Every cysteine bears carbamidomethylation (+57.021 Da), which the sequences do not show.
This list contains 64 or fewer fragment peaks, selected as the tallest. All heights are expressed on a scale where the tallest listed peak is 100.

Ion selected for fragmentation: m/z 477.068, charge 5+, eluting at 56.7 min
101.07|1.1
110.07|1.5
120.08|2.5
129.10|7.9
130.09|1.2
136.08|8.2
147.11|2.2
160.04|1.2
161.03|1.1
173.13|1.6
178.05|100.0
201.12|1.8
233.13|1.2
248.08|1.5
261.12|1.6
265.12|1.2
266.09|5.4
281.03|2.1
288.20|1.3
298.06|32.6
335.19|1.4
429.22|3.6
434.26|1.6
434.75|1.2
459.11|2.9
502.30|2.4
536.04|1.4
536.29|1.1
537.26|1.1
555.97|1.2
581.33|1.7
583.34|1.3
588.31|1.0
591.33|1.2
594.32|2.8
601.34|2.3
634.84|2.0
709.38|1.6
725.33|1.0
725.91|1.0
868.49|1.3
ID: KIPYVDSQGHFIKPDKPNGIK, probability 0.90
Elemental formula: C110H173N29O30 | Bonds covered: 6 of 20 | From protein: UDP-N-acetylhexosamine pyrophosphorylase (Uap1, Q3UHZ7) | Residues: 357-377 | Neutral mass: 2380.304 Da
Explained peaks:
147.11 y1
868.49 y8
434.75 y8^2
725.91 y13^2
555.97 y15^3
594.32 y16^3
502.30 b4
129.10 y1-18
130.09 y1-17
101.07 imm(Q)
110.07 imm(H)
120.08 imm(F)
136.08 imm(Y)

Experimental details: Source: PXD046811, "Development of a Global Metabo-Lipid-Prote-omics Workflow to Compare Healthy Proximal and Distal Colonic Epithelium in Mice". The origin of the sample is Mus musculus. Recorded for this sample: genotype: wild type; health: healthy. Proteins were subjected to digestion with trypsin. Mass spectrometer Q Exactive HF-X, fragmentation HCD.